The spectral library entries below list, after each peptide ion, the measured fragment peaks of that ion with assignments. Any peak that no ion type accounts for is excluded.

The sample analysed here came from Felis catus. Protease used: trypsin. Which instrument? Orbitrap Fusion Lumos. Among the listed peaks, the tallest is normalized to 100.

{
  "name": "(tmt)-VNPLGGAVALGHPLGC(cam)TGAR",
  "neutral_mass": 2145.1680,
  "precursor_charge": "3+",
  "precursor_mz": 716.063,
  "moz": [110.071, 167.093, 175.119, 195.087, 230.170, 301.244, 308.169, 329.239, 416.210, 443.281, 475.734, 484.740, 513.247, 621.276, 734.360, 767.460, 813.400, 814.388, 831.413, 838.497, 937.566, 968.473, 1008.602, 1025.493, 1121.687, 1138.577, 1178.706, 1209.613],
  "abundance": [32, 7, 6, 5, 15, 5, 3, 6, 10, 11, 9, 6, 4, 10, 10, 17, 7, 7, 100, 46, 17, 10, 28, 21, 11, 7, 28, 11],
  "ann": ["Imm-H", "internal-GH-CO", "y1", "internal-GH", "whole tag", "a1", "internal-LGH", "b1", "y8(2+)", "b2", "y9-H2O(2+)", "y9(2+)", "y10(2+)", "y6", "y7", "b6", "y8-H2O", "y8-NH3", "y8", "b7", "b8", "y9", "b9", "y10", "b10", "y11", "b11", "y12"]
}
ID confidence: 99%

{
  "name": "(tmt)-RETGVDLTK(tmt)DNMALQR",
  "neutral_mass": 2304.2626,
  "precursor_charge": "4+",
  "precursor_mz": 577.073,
  "moz": [175.118, 230.170, 286.151, 444.242, 487.298, 500.785, 525.303, 563.316, 572.569, 572.817, 602.835, 606.997, 630.675, 644.849, 653.361, 656.354, 709.901, 732.380, 767.417, 844.468, 845.459, 847.406, 870.451, 887.480, 895.990, 945.508, 1002.051],
  "abundance": [25, 31, 7, 100, 18, 10, 31, 45, 14, 30, 13, 42, 43, 7, 20, 24, 46, 35, 31, 10, 11, 20, 13, 15, 9, 17, 7],
  "ann": ["y1", "whole tag", "y2-NH3", "b6(2+)", "y4", "b7(2+)", "b10(3+)", "b11(3+)", "prec-H2O(4+)", "prec-NH3(4+)", "y8(2+)", "b12(3+)", "b13(3+)", "y9-NH3(2+)", "y9(2+)", "b4-NH3", "y10(2+)", "y6", "y11(2+)", "b11(2+)", "y13(2+)", "y7", "b6-NH3", "b6", "y14(2+)", "b13(2+)", "b14(2+)"]
}
ID confidence: 99%